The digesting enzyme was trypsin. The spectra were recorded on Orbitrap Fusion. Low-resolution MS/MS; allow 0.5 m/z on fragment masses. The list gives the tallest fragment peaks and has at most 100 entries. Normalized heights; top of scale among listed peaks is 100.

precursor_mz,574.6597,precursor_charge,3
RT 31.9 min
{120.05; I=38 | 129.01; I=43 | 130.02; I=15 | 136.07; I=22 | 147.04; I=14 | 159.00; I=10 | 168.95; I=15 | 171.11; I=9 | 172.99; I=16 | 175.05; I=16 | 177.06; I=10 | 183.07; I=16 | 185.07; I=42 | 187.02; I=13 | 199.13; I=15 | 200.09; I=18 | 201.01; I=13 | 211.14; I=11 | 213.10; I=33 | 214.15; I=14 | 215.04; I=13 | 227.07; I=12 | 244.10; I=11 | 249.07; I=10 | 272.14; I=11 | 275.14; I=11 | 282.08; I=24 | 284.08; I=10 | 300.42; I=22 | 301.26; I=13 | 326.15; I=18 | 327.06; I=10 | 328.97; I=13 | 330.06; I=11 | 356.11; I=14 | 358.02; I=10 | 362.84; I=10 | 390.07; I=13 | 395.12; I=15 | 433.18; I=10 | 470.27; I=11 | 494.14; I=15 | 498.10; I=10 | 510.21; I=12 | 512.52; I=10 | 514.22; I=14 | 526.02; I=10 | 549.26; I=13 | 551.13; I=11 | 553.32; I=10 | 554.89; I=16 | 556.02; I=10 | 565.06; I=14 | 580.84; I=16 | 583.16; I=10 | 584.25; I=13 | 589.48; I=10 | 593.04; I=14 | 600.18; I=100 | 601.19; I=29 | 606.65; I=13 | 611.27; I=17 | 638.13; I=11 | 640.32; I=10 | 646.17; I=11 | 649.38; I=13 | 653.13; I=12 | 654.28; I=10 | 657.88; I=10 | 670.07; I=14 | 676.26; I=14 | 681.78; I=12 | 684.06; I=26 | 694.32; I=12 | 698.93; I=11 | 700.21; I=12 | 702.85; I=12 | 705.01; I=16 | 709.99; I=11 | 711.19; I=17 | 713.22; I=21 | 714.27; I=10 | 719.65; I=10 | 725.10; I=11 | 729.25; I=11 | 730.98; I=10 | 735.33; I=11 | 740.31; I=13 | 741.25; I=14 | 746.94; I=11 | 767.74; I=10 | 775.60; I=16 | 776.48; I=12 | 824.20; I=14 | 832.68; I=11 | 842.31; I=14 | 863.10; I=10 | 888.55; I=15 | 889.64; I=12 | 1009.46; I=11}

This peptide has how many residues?
17 amino acid residues.

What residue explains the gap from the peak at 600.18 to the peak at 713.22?
Measured gap 113.04 versus residue mass 113.08: a match to leucine or isoleucine (L/I).

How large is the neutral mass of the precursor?
1720.957 Da, i.e. (m/z − 1.00728) × 3.

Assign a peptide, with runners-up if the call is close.
LVLPALSADELPLDGAK 0.99

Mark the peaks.
129.01 [y1-H2O]; 147.04 [y1]; 185.07 [a2]; 213.10 [b2]; 275.14 [y3]; 326.15 [b3]; 390.07 [y4]; 494.14 [b5]; 600.18 [y6]; 601.19 [y6 isotope]; 694.32 [b7]; 698.93 [y14++]; 713.22 [y7]; 714.27 [y7 isotope]; 842.31 [y8]; 1009.46 [b10]

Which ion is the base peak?
The identity of the m/z 600.18 peak is y6: the last 6 residues (PLDGAK), charge 1+.

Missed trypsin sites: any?
No missed sites.

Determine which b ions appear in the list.
b2, b3, b5, b7 and b10.